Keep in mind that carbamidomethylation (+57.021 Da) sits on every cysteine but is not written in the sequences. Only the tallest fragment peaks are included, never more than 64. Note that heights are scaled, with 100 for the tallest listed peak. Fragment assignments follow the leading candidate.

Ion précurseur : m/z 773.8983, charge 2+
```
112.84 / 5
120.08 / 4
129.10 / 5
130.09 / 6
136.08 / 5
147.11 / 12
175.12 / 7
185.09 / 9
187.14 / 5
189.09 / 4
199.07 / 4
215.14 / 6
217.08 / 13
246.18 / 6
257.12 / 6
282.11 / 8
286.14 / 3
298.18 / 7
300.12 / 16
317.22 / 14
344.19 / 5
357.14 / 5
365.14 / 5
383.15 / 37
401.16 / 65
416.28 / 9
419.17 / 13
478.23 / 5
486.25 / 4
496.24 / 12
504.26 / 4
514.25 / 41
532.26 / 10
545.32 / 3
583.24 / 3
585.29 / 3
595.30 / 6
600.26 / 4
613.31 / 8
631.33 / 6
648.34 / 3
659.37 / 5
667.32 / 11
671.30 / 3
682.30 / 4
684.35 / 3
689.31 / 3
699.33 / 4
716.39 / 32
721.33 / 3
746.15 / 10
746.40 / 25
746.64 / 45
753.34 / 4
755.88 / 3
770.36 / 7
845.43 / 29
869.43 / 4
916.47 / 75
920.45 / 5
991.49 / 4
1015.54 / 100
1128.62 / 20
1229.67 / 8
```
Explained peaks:
147.11 → y1 +K
246.18 → y2 +V
317.22 → y3 +A
416.28 → y4 +V
545.32 → y5 +E
659.37 → y6 +N
716.39 → y7 +G
845.43 → y8 +E
916.47 → y9 +A
1015.54 → y10 +V
1128.62 → y11 +I
1229.67 → y12 +T
217.08 → b2 +DT
419.17 → b4 +TT
532.26 → b5 +I
631.33 → b6 +V
129.10 → y1-H2O
130.09 → y1-NH3
199.07 → b2-H2O
300.12 → b3-H2O
401.16 → b4-H2O
514.25 → b5-H2O
613.31 → b6-H2O
684.35 → b7-H2O
189.09 → a2
504.26 → a5
187.14 → int(TI-CO)
215.14 → int(TI)
Candidate: DTTTIVAEGNEVAVK - 99%
Mods: none
Formula: C65H111N17O26
Mass error: -4.2 ppm
Matched intensity: 65%
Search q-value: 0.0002
Neutral mass: 1545.782 Da

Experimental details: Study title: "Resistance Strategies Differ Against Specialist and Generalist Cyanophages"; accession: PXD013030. Conditions of this sample: organism: Synechococcus; treatment: cyanophage infection. Digestion was done with trypsin. The spectra come from Q Exactive, and fragmentation was by HCD.